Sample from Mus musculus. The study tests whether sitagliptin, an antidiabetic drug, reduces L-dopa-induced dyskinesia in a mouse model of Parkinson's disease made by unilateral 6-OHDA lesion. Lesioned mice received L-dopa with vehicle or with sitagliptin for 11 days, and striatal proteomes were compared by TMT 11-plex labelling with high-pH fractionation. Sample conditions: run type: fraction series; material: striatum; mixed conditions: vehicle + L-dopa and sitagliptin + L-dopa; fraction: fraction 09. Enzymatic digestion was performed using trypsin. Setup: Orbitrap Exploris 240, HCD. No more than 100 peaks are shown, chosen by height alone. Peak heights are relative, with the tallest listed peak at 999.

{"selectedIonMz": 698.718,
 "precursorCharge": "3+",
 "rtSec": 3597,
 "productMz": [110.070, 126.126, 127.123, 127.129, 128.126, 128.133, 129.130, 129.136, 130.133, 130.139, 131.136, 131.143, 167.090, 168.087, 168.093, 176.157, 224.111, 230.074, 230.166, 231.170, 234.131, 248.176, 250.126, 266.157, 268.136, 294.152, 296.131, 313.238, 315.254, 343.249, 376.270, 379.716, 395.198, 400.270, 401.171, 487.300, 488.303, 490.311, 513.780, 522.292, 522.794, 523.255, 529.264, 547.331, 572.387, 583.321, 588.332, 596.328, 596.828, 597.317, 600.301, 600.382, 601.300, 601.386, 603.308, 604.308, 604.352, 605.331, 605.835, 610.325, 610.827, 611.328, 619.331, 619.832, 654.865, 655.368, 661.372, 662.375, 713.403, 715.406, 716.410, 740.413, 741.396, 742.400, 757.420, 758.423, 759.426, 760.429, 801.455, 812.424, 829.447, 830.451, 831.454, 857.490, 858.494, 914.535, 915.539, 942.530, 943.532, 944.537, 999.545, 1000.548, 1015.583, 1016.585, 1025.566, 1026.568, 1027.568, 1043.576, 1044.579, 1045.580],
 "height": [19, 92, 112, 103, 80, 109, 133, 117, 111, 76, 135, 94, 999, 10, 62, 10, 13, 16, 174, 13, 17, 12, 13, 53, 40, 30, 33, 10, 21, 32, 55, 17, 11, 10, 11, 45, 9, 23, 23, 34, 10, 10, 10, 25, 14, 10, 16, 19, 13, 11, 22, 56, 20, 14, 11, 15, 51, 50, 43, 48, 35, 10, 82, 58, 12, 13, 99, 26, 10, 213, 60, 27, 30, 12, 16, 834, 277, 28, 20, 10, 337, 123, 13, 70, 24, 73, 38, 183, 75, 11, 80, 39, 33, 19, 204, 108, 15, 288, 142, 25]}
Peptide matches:
1. [+229.1629]-IGSLDNITH[+57.0215]VPGGGNK[+229.1629], strong, 90%
Modifications: a TMT 6/10/11-plex tag on the N-terminus, carbamidomethylation on H9 and a TMT 6/10/11-plex tag on K16 | Elemental formula: C85[13C]8H154N24[15N]2O28 | Bond coverage: 15 of 15 | Organism: Mus musculus | Observed mass: 2093.132 Da | Order taken from the database: none
Marked peaks:
  376.270 y1+
  490.311 y2+
  547.331 y3+
  604.352 y4+
  661.372 y5+
  758.423 y6+
  379.716 y6++
  857.490 y7+
  343.249 b1+
  400.270 b2+
  487.300 b3+
  600.382 b4+
  715.406 b5+
  829.447 b6+
  942.530 b7+
  1043.576 b8+
  619.331 b9++
  741.396 y6-NH3+
  812.424 b6-NH3+
  1025.566 b8-H2O+
  610.325 b9-H2O++
  315.254 a1+
  572.387 a4+
  801.455 a6+
  914.535 a7+
  1015.583 a8+
  230.074 int. DN
  266.157 int. H[+57.0215]V-CO
  268.136 int. TH[+57.0215]-CO
  294.152 int. H[+57.0215]V
  296.131 int. TH[+57.0215]
  395.198 int. TH[+57.0215]V
  523.255 int. NITH[+57.0215]
  110.070 Imm-H
  230.166 intact tag
  126.126 tag reporter
  127.123 tag reporter
  127.129 tag reporter
  128.126 tag reporter
  128.133 tag reporter
  129.130 tag reporter
  129.136 tag reporter
  130.133 tag reporter
  130.139 tag reporter
  131.136 tag reporter
  131.143 tag reporter
  231.170 intact tag isotope
  488.303 b3+ isotope
  601.386 b4+ isotope
  610.827 b9-H2O++ isotope
  611.328 b9-H2O++ 2nd isotope
  619.832 b9++ isotope
  662.375 y5+ isotope
  716.410 b5+ isotope
  742.400 y6-NH3+ isotope
  759.426 y6+ isotope
  760.429 y6+ 2nd isotope
  830.451 b6+ isotope
  831.454 b6+ 2nd isotope
  858.494 y7+ isotope
  915.539 a7+ isotope
  943.532 b7+ isotope
  944.537 b7+ 2nd isotope
  1016.585 a8+ isotope
  1026.568 b8-H2O+ isotope
  1027.568 b8-H2O+ 2nd isotope
  1044.579 b8+ isotope
  1045.580 b8+ 2nd isotope